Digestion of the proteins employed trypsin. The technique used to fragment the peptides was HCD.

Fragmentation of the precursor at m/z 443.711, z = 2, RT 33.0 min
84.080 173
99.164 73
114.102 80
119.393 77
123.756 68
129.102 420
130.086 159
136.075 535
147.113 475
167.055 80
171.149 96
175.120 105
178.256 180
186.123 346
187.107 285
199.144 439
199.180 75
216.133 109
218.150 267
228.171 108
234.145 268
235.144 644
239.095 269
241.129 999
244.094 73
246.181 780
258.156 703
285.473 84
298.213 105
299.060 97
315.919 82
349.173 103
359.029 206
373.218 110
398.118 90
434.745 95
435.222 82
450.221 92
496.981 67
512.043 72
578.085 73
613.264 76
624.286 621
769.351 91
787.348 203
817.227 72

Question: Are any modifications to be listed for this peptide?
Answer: None to report.

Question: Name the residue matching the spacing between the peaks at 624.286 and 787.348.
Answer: For a gap of 163.062, the match is tyrosine (Y), with residue mass 163.063.

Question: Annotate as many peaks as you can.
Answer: 147.113: y1 | 234.145: y2 | 349.173: y3 | 450.221: y4 | 624.286: y6 | 787.348: y7 | 129.102: y1-H2O | 130.086: y1-NH3 | 216.133: y2-H2O | 235.144: a2 | 84.080: imm. K-NH3 | 136.075: imm. Y

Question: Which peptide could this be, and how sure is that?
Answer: VYSSTDSK - very strong

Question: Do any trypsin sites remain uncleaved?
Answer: None were missed.

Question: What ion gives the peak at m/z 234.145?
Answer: The peak at m/z 234.145 is assigned to y2, which represents the last 2 residues (SK), charge 1+.